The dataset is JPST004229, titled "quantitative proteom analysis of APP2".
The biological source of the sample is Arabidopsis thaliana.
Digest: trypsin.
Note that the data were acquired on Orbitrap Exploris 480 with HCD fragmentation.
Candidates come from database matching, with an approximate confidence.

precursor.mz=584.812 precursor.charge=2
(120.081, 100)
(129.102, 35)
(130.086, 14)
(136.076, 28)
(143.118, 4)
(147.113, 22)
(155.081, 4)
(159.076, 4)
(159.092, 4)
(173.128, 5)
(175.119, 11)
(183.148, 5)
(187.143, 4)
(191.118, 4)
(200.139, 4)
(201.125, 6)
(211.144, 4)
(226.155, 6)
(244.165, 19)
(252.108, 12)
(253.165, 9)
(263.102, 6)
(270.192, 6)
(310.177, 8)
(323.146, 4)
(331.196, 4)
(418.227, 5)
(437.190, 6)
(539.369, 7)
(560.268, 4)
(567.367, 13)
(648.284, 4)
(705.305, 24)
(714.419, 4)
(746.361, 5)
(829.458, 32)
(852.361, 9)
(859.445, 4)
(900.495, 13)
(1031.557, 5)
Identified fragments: 147.113 (y1 +K), 310.177 (y2 +Y), 1031.557 (y8), 252.108 (b2 +HN), 746.361 (b6), 859.445 (b7 +L), 129.102 (y1-H2O), 130.086 (y1-NH3), 173.128 (int(IS-CO)), 201.125 (int(IS)), 120.081 (Imm-F), 136.076 (Imm-Y)
Best candidate: HNFISFLYK
Confidence: very strong, 99%
Next best: none in contention
Modified residues: none; Calculated monoisotopic mass: 1167.6077 Da; Cleavages seen: 5 of 8; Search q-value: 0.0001; Precursor neutral mass: 1167.609 Da; Order not fixed by the main ion series: F3-F6
Apparently also in the isolation window: IRPSLFDAFGDDSSPK [z=3] - 244.165 (y2), 270.192 (b2), 331.196 (y3), 418.227 (y4), 648.284 (y6), 705.305 (y7), 829.458 (b7), 900.495 (b8)